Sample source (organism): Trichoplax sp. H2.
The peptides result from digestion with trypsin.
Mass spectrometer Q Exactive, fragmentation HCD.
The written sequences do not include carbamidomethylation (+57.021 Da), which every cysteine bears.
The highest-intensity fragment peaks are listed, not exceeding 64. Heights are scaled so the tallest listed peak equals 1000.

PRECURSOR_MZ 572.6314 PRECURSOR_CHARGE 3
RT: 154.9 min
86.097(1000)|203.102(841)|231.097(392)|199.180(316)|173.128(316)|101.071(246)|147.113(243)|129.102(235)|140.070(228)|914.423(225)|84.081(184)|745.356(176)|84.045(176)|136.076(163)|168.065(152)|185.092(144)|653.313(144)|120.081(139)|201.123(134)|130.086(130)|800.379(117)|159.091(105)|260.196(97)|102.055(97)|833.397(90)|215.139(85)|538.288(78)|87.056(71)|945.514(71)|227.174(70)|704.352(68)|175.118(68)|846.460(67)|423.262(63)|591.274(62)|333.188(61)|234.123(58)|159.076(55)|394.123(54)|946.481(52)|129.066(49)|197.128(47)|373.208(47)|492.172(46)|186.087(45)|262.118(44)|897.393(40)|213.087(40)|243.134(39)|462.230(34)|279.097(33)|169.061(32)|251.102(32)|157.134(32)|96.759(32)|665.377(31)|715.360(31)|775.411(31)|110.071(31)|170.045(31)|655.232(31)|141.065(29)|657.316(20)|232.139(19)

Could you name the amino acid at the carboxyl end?
Arginine (R)

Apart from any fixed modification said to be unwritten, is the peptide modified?
No modifications to list.

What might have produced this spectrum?
ILGQDDKIELEETGR (near certain, 99%)

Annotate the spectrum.
imm(L/I) = 86.097, a2 = 199.180, imm(Q) = 101.071, imm(K-NH3) = 84.081, y13(2+) = 745.356, imm(E-H2O) = 84.045, imm(E) = 102.055, y7 = 833.397, b2 = 227.174, y6 = 704.352, y1 = 175.118, y5 = 591.274, y3 = 333.188, y8 = 946.481, y4 = 462.230, y2 = 232.139
Looks chimeric with: TENFDDYLK (2+), giving y1 = 147.113, b2 = 231.097, y2 = 260.196, y3 = 423.262, y4 = 538.288, y5 = 653.313, y6 = 800.379, y7 = 914.423